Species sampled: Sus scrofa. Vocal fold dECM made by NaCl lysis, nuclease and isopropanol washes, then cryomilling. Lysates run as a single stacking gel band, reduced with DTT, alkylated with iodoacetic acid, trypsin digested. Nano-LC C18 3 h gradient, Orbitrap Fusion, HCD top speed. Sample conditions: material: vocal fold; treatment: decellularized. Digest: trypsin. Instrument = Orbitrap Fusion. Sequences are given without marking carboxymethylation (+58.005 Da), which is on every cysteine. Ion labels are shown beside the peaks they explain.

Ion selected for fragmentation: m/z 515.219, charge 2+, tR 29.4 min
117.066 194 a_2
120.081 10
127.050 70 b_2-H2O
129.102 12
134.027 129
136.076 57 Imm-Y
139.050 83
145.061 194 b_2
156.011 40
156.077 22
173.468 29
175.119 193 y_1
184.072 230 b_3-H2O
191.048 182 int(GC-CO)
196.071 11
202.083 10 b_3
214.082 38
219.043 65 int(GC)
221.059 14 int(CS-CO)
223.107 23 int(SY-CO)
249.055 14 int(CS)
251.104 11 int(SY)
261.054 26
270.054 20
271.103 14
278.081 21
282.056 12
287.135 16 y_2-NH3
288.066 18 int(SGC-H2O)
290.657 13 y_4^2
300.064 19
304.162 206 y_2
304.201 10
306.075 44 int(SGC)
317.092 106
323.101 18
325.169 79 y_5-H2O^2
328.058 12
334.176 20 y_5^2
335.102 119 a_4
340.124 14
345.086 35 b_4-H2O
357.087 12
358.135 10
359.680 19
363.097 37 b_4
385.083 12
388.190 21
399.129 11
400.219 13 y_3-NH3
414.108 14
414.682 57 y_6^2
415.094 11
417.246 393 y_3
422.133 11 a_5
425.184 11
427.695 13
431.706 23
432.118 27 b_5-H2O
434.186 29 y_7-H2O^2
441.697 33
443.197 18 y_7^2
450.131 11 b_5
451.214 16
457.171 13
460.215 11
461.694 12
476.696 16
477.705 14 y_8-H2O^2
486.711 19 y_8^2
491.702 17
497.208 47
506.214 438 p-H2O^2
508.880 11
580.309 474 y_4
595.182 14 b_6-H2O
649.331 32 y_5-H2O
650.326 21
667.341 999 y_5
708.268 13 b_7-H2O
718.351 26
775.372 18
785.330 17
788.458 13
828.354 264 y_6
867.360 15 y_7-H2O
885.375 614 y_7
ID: GSGCSYLER
Estimated confidence: 0.99
Lower-ranked matches: none
Measured neutral mass: 1028.423 Da